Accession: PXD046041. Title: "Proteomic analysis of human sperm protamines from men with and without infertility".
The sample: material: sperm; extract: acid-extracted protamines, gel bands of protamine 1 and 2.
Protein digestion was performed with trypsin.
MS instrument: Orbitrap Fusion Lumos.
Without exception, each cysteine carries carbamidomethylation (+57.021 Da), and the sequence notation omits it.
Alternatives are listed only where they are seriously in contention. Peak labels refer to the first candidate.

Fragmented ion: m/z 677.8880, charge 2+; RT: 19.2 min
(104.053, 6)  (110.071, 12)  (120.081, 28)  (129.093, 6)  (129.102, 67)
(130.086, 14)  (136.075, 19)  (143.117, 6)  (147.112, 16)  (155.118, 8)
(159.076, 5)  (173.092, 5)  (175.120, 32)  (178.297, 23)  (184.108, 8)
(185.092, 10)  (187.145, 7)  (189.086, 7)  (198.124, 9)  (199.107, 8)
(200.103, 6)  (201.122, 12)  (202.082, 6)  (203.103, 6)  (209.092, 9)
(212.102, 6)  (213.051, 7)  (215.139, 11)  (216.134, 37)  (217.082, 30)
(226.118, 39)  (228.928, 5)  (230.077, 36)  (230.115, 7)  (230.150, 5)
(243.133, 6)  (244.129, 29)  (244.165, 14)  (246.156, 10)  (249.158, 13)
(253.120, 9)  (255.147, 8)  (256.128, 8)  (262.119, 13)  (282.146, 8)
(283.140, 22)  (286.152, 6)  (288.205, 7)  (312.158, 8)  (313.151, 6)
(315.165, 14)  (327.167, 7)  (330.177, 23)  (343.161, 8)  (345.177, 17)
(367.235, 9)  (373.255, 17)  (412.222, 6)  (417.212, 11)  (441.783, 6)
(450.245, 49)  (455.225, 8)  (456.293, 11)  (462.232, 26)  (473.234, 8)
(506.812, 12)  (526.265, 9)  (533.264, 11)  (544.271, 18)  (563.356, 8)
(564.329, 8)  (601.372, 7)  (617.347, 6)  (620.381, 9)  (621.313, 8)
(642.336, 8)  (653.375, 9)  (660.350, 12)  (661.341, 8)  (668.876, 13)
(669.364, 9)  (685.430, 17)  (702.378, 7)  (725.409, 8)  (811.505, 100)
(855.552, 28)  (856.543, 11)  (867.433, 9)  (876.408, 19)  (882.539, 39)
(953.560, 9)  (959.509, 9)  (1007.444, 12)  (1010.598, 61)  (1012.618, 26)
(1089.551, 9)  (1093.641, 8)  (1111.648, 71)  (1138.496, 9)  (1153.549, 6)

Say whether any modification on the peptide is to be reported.
Yes, it bears deamidation on N1.

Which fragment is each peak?
175.120 [y1], 373.255 [y3], 601.372 [y5], 811.505 [y7], 882.539 [y8], 1010.598 [y10], 1111.648 [y11], 620.381 [y12++], 244.129 [b2], 345.177 [b3], 473.234 [b5], 544.271 [b6], 1093.641 [y11-H2O], 226.118 [b2-H2O], 327.167 [b3-H2O], 455.225 [b5-H2O], 526.265 [b6-H2O], 312.158 [b7-H2O++], 216.134 [a2], 668.876 [p-H2O++], 669.364 [p-NH3++], 200.103 [internal-GAA], 212.102 [internal-TGA-H2O], 230.115 [internal-TGA]

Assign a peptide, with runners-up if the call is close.
* N(+0.98)KTGAAPIIDVVR (prob. 99%)

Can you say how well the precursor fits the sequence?
Theoretical m/z 677.8881; mass error -0.1 ppm.